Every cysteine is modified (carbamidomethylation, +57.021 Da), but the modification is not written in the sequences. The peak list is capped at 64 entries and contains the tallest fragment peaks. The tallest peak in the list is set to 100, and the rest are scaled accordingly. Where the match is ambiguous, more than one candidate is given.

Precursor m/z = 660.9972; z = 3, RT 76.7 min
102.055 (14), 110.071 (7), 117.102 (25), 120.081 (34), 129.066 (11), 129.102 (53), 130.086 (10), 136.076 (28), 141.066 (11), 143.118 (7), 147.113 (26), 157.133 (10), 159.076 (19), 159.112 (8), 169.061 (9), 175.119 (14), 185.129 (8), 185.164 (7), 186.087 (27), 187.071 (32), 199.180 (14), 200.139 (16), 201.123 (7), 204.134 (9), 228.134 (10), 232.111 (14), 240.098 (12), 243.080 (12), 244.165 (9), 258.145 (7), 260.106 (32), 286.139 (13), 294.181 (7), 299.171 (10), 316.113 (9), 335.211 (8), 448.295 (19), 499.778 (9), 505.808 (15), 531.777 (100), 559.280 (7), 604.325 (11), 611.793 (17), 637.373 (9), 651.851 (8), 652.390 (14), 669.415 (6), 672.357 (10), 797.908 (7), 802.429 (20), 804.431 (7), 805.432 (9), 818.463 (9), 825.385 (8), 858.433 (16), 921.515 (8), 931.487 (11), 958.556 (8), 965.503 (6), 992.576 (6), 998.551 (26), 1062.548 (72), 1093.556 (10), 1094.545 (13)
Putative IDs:
  GQILTEGYSTEN[Deamidated]GELALGK - 85%
PTMs: deamidation on N12
Calculated monoisotopic mass: 1979.9688 Da
Precursor error: +0.5 ppm
Cleavages seen: 6 of 18
From protein: DNA-directed RNA polymerase subunit beta (rpoB, A0A4Q5HJ40)
Residues: 747-765
Taxon: Bacteroides intestinalis
Measured neutral mass: 1979.970 Da
Peak labels: 102.06 -> E immonium, 129.10 -> y1-H2O+, 130.09 -> y1-NH3+, 136.08 -> Y immonium, 147.11 -> y1+, 159.11 -> y3++, 169.06 -> b2-NH3+, 186.09 -> b2+, 204.13 -> y2+, 299.17 -> b3+, 802.43 -> y8+

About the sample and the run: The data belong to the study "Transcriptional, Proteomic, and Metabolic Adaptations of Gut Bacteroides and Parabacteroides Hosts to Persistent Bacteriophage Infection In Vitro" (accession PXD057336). The study asks how gut Bacteroides and Parabacteroides hosts adapt to persistent phage infection (crAss-like and other phages), allowing phage and host to coexist. Four phage-host pairs were serially co-cultured with phage, or without phage as controls, for 5 days in FAB medium, with 4 biological replicates each. Cell pellets and culture supernatants were collected at mid-log phase on day 5 for proteomics. Digestion: trypsin. The instrument in this experiment was Orbitrap Exploris 480; ions were fragmented by HCD.